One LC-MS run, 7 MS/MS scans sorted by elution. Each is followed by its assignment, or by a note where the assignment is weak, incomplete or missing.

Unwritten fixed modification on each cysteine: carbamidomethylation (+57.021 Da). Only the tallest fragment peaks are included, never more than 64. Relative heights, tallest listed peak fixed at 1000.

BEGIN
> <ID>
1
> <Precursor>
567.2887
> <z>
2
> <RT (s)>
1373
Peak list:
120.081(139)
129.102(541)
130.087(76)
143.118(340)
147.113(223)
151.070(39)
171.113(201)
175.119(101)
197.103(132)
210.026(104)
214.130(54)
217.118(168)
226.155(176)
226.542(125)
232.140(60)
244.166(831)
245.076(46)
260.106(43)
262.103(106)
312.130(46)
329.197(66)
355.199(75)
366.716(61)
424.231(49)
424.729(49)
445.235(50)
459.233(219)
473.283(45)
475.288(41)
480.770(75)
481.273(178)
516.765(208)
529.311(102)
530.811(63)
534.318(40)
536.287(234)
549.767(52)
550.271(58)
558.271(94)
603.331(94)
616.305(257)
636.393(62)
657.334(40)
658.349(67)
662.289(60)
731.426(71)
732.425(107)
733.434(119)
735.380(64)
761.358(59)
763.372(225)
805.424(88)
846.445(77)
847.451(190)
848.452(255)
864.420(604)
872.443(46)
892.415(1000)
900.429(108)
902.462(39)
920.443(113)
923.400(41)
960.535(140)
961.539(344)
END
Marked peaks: 459.23 [b_8++], 217.12 [y_2], 120.08 [imm. F], 197.10 [b_2-NH3], 920.44 [y_8], 900.43 [b_8-NH3], 529.31 [y_5], 805.42 [y_7], 658.35 [y_6], 662.29 [b_6], 761.36 [b_7], 214.13 [b_2], 312.13 [b_3-NH3]
ID: GRDFEGVRPT
Confidence: 0.90
Precursor mass error: +0.3 ppm
Order not shown by the fragments: G1-R2, P9-T10

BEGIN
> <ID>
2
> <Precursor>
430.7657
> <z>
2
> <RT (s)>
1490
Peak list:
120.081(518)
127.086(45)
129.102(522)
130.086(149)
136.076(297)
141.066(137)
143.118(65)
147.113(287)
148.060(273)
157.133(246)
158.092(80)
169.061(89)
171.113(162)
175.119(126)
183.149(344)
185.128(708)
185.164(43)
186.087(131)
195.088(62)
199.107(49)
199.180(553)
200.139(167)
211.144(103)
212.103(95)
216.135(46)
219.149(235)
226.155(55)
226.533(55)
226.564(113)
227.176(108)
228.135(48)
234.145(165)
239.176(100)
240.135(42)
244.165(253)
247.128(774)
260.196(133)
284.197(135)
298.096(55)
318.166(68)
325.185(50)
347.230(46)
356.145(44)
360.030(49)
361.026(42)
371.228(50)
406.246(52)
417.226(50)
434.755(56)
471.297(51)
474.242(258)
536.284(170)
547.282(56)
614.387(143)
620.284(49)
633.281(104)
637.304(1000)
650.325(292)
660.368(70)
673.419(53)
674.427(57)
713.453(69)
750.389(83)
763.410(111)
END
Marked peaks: 129.10 [y_1-H2O], 120.08 [imm. F], 147.11 [y_1], 244.17 [y_2], 219.15 [a_2], 130.09 [y_1-NH3], 614.39 [y_5], 713.45 [y_6], 226.16 [y_2-H2O]
ID: FVEKLPK
Confidence: 0.70
Runners-up: none of these (0.30)

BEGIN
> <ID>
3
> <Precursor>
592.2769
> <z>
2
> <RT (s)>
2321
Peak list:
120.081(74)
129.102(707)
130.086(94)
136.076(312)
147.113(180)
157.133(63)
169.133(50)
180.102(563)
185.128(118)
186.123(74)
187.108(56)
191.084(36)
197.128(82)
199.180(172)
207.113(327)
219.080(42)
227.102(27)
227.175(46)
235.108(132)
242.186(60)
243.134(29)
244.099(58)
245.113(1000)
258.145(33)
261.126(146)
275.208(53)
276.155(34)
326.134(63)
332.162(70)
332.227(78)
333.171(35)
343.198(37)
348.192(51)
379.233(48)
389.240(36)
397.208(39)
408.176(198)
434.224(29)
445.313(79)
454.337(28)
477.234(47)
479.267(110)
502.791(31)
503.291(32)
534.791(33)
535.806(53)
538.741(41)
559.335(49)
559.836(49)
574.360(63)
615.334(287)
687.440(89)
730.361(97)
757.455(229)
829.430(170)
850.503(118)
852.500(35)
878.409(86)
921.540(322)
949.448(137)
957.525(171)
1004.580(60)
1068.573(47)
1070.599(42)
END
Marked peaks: 129.10 [y_1-H2O], 207.11 [a_2], 147.11 [y_1], 949.45 [y_9], 235.11 [b_2], 130.09 [y_1-NH3], 878.41 [y_8], 120.08 [imm. F], 276.16 [y_2], 258.15 [y_2-H2O], 434.22 [y_4]
ID: SFASEDLTGEK
Confidence: 0.90
Precursor mass error: -1.0 ppm
Order not shown by the fragments: S1-F2, S4-L7, T8-G9

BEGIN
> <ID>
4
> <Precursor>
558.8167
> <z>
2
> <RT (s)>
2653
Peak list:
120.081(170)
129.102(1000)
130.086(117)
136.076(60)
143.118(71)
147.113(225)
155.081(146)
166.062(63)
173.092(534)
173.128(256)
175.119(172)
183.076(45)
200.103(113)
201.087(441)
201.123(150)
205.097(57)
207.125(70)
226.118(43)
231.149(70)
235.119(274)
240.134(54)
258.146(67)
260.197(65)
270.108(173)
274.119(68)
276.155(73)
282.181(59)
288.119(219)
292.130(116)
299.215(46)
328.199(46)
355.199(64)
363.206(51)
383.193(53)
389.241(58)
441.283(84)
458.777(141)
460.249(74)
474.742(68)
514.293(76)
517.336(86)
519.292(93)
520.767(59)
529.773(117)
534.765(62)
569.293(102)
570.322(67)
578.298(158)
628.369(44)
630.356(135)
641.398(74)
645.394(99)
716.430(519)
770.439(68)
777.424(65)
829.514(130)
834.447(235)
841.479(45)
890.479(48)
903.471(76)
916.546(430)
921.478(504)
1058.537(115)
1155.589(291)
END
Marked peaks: 129.10 [y_1-H2O], 173.09 [a_2], 716.43 [y_6], 201.09 [b_2], 916.55 [y_8], 147.11 [y_1], 288.12 [b_3], 270.11 [b_3-H2O], 458.78 [y_8++], 829.51 [y_7], 130.09 [y_1-NH3], 645.39 [y_5], 517.34 [y_4], 441.28 [internal-IAQK], 514.29 [y_9-H2O++], 276.16 [y_2], 258.15 [y_2-H2O], 389.24 [y_3], 383.19 [b_4-H2O], 328.20 [internal-AQK], 183.08 [b_2-H2O], 841.48 [b_8], 628.37 [y_5-NH3]
ID: AESIAQKIEK
Confidence: 0.99
Precursor mass error: +0.2 ppm
Order not shown by the fragments: A1-E2

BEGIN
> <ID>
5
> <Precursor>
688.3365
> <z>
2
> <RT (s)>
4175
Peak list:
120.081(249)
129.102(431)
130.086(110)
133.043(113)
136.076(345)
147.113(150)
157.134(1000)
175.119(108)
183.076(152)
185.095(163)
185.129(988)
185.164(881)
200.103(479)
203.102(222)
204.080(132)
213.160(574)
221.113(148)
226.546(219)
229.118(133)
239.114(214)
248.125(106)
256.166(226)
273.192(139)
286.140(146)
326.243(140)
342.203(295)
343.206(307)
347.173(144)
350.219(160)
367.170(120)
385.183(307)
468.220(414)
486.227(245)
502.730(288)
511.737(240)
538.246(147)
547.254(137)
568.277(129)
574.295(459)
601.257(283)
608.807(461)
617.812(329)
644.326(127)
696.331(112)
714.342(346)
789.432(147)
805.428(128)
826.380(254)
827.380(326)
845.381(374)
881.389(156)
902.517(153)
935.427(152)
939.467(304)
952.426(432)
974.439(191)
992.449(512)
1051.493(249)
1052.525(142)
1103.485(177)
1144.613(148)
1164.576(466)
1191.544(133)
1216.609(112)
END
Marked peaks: 157.13 [a_2], 185.13 [b_2], 992.45 [y_8], 468.22 [y_4-H2O], 845.38 [y_7], 714.34 [y_6], 385.18 [y_3], 601.26 [y_5], 120.08 [imm. F], 486.23 [y_4], 256.17 [b_3], 974.44 [y_8-H2O], 1103.49 [y_9-NH3], 347.17 [internal-AQF], 1191.54 [y_10], 644.33 [b_6-H2O], 367.17 [y_3-H2O], 696.33 [y_6-H2O], 248.13 [y_2]
ID: ALAQFMLDTHTQ
Confidence: 0.99
Precursor mass error: -1.3 ppm
Order not shown by the fragments: A1-L2, T11-Q12

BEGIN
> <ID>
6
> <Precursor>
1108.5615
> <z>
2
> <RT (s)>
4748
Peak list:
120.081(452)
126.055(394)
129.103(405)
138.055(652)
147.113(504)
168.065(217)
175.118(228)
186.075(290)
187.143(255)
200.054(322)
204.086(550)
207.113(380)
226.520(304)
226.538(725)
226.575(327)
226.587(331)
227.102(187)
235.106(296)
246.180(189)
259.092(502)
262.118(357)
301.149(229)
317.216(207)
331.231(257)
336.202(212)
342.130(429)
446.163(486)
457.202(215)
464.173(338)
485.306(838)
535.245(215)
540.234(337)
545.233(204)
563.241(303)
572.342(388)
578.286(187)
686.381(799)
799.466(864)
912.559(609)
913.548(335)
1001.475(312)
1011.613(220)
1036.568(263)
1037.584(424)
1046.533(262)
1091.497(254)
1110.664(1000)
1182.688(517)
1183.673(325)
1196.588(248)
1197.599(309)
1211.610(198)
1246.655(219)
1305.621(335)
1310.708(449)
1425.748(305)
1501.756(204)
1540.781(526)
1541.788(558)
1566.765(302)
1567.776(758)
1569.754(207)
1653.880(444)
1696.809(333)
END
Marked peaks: 799.47 [y_8], 485.31 [y_5], 686.38 [y_7], 912.56 [y_9], 1541.79 [y_15 isotope], 1540.78 [y_15], 1182.69 [y_12], 147.11 [y_1], 446.16 [b_5-H2O], 120.08 [imm. F], 1653.88 [y_16], 129.10 [y_1-H2O], 572.34 [y_6], 207.11 [a_2], 262.12 [internal-FGG], 464.17 [b_5], 1425.75 [y_14], 563.24 [b_6], 235.11 [b_2], 1011.61 [y_10], 535.25 [a_6], 317.22 [y_3], 545.23 [b_6-H2O], 246.18 [y_2]
ID: SFGGDVLDDQGNVIINSPAAVK
Confidence: 0.99
Precursor mass error: -1.6 ppm
Order not shown by the fragments: S1-F2, G3-D5, D9-Q10, G11-N12, P18-A19

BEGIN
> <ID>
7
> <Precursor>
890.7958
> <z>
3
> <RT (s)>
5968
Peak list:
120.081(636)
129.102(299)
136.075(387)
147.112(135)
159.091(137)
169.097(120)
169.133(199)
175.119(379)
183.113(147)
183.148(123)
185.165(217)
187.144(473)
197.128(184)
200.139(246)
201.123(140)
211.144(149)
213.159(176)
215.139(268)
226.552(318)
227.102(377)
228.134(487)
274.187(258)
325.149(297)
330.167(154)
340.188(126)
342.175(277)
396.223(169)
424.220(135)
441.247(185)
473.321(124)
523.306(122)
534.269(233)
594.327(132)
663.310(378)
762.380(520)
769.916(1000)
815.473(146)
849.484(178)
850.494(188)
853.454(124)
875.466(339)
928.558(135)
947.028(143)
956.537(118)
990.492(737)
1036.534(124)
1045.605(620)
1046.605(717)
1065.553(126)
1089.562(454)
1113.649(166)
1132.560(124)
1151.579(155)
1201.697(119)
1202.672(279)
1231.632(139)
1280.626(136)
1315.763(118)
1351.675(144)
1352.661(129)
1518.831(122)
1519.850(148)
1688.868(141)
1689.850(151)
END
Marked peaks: 120.08 [imm. F], 187.14 [a_2], 136.08 [imm. Y], 129.10 [y_1-H2O], 215.14 [b_2], 200.14 [y_3-NH3++], 197.13 [b_2-H2O], 330.17 [b_3], 815.47 [y_8], 147.11 [y_1], 928.56 [y_9], 473.32 [y_4], 1518.83 [y_15]
ID: TIDATCNPYLGFAAMILAGVDGIRK at M+3
Confidence: 0.85
Runners-up: none of these (0.15)
Order not shown by the fragments: T1-I2, A4-L10, G11-I16, A18-D21, G22-R24

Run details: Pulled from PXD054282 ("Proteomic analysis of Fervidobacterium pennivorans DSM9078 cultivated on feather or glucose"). Taxonomy: Fervidobacterium pennivorans DSM 9078. Digestion protease: trypsin. The instrument was Orbitrap Exploris 480.